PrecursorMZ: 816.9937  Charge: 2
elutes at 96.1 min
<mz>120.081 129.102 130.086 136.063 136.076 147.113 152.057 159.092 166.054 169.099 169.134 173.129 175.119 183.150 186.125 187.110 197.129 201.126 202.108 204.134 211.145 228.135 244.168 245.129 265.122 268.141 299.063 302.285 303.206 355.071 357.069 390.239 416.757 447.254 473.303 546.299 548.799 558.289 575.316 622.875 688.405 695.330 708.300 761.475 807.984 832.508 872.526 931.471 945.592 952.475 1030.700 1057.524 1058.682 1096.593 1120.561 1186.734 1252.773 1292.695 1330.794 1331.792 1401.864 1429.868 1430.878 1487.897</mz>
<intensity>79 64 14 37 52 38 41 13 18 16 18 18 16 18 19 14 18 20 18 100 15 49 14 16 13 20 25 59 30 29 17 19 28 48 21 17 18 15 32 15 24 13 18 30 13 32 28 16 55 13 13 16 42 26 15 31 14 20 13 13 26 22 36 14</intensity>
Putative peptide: (pyro)-QRLPALVALIQGSVGK, 0.99
Mods: cyclisation to pyroglutamate on the N-terminus
Matched intensity: 53%
Backbone bonds with an ion: 11 of 15
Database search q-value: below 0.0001
From protein: V-type proton ATPase subunit C (Esi_0048_0106, D7G2Q6)
Protein positions: 113-128
Species: Ectocarpus siliculosus
Precursor neutral mass: 1631.973 Da
Order not fixed by the main ion series: Q1-R2, P4-V7
Peak identities: 147.113 is y1; 204.134 is y2; 303.206 is y3; 390.239 is y4; 447.254 is y5; 575.316 is y6; 688.405 is y7; 872.526 is y9; 1252.773 is y13; 268.141 is b2; 761.475 is b7; 832.508 is b8; 416.757 is b8++; 945.592 is b9; 473.303 is b9++; 1058.682 is b10; 1186.734 is b11; 1330.794 is b13; 1429.868 is b14; 129.102 is y1-H2O; 130.086 is y1-NH3; 186.125 is y2-H2O; 187.110 is y2-NH3; 558.289 is y6-NH3; 1401.864 is a14; 807.984 is precursor-H2O++; 169.099 is int(PA); 183.150 is int(LP-CO); 211.145 is int(LP); 1331.792 is b13 isotope; 1430.878 is b14 isotope

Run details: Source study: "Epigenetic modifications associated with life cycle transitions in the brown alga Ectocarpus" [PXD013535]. The sample under study is from Ectocarpus siliculosus. The study surveys histone post-translational modifications in the brown alga Ectocarpus by mass spectrometry of gel-purified histones. It combines this census with ChIP-seq and RNA-seq of sporophyte and gametophyte generations to relate histone marks to generation-biased gene expression. The deposited runs are identification runs. Sample conditions: strain: Ec32; material: histones from isolated nuclei; extract: acid-extracted histones, SDS-PAGE gel band, protease digest. Proteins were cut into peptides with trypsin. The instrument in this experiment was Q Exactive HF-X; ions were fragmented by HCD.